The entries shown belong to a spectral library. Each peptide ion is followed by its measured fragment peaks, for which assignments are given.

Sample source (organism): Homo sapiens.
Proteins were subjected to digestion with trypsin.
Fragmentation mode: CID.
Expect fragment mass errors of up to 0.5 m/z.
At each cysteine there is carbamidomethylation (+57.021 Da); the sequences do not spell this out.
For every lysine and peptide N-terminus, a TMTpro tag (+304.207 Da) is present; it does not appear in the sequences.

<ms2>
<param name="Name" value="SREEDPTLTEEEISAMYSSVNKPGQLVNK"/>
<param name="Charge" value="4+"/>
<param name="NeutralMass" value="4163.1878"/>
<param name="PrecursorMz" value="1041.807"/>
<mz_values>451.4 461.4 530.5 547.5 565.5 664.6 732.1 746.7 777.7 796.8 803.8 820.8 853.3 861.3 896.8 917.8 921.7 922.7 931.5 940.2 940.9 952.4 961.1 961.8 983.7 987.9 996.9 1013.1 1021.2 1022.0 1024.4 1059.9 1060.9 1062.4 1078.5 1087.3 1088.0 1093.3 1114.9 1123.1 1130.2 1144.0 1144.8 1166.6 1167.9 1168.7 1178.5 1187.5 1188.4 1201.2 1222.1 1223.1 1231.1 1239.1 1271.5 1280.6 1335.9 1337.2 1338.1 1346.2 1553.9 1554.7 1622.9 1623.9</mz_values>
<intensity_values>9 49 15 10 27 17 16 28 14 13 76 12 23 68 48 74 42 13 11 48 45 29 29 27 12 100 62 10 13 80 9 89 30 71 9 39 33 17 12 38 35 76 12 61 57 10 18 66 12 54 23 21 16 11 46 33 24 61 29 11 37 9 45 10</intensity_values>
<ann>"y1" "b5^2+" "y7^2+ or b2-18" "" "y2" "y3" "b10^2+" "y8^2+" "y4 or y16^3+" "b11^2+" "y9^2+" "" "y10^2+" "b12^2+" "y11^2+" "b13^2+" "b5" "b5 13C" "" "y12^2+" "" "" "b14^2+" "" "" "" "b15^2+" "" "" "" "" "y7" "y7 13C" "b16^2+" "" "y14^2+" "" "" "" "y15^2+" "b25^3+" "b17^2+" "" "y16^2+" "b26^3+" "" "b18-17^2+ or b18-18^2+" "b18^2+" "" "" "" "" "b19^2+" "" "" "" "" "b21^2+" "" "" "" "" "" ""</ann>
</ms2>
P(correct): 99%

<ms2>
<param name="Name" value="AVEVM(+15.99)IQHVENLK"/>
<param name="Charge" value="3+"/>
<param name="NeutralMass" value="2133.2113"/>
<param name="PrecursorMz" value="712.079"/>
<mz_values>425.8 451.5 452.3 501.5 522.6 562.4 564.6 577.7 583.2 593.2 601.4 604.5 605.8 615.2 616.1 632.8 650.8 662.0 664.5 665.1 678.6 679.6 680.6 682.7 685.4 686.6 691.2 692.3 694.6 696.8 698.4 703.6 706.6 729.3 772.2 786.4 789.6 790.7 799.4 807.7 808.7 810.9 842.9 843.7 850.7 861.8 862.7 906.7 907.7 956.0 957.0 958.0 963.7 979.3 987.9 989.0 990.1 990.9 992.0 992.8 1027.8 1043.9 1091.9 1092.8</mz_values>
<intensity_values>2 13 2 2 9 2 5 2 6 2 4 3 2 20 2 8 3 4 9 9 8 3 3 2 16 2 100 3 3 2 2 3 2 5 2 9 2 3 3 14 6 3 12 3 3 3 3 5 3 2 2 3 2 2 11 5 7 6 2 3 2 3 5 2</intensity_values>
<ann>"" "y1" "y1 13C" "" "y6^2+" "" "y2" "" "" "" "" "b3" "" "b8^2+" "" "" "" "" "b9^2+" "" "y3" "y3 13C" "" "" "" "" "" "" "" "" "" "b4" "" "" "" "b11^2+" "y4-18" "y4-17" "" "y4" "y4 13C" "" "b12^2+" "" "b5" "" "" "y5" "y5 13C" "" "" "" "b6" "" "" "" "" "" "" "" "" "y6" "b7" "b7 13C"</ann>
</ms2>
P(correct): 99%

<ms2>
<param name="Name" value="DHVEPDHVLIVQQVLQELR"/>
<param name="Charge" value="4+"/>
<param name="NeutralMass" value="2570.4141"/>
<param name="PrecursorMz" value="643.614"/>
<mz_values>288.2 393.3 412.2 417.4 449.7 451.4 478.3 487.5 495.1 498.5 520.4 526.3 545.3 546.3 547.6 553.9 556.7 557.4 563.3 565.7 568.7 569.5 577.5 596.7 600.1 605.9 607.1 616.2 617.2 618.1 620.7 622.0 623.4 628.0 629.6 633.1 635.0 658.5 659.5 670.5 674.1 675.0 676.9 702.3 708.5 719.3 730.7 757.5 758.5 762.4 763.2 775.4 776.4 780.2 781.1 800.2 844.3 845.1 885.6 886.6 908.7 957.7 1013.7 1014.8</mz_values>
<intensity_values>3 6 5 6 9 9 5 19 8 6 17 4 17 6 4 4 5 5 37 3 16 3 6 4 7 100 4 4 5 3 3 7 6 10 9 5 7 27 11 4 9 3 6 4 4 9 21 9 5 13 4 5 4 15 5 11 11 3 8 5 12 4 4 3</intensity_values>
<ann>"y2" "" "" "y3" "b9^3+" "" "" "b10^3+" "" "" "" "" "y4" "y4 13C" "" "" "" "b2" "b12^3+" "" "" "" "" "" "" "b13^3+" "" "" "" "" "" "" "" "" "" "" "" "y5" "y5 13C" "" "b9^2+" "" "" "" "" "b16^3+ or y12^2+" "b10^2+" "y6" "y6 13C" "b17^3+" "" "" "" "b11^2+" "" "b18^3+" "b12^2+" "" "y7" "y7 13C" "" "b14^2+" "y8" "y8 13C"</ann>
</ms2>
P(correct): 99%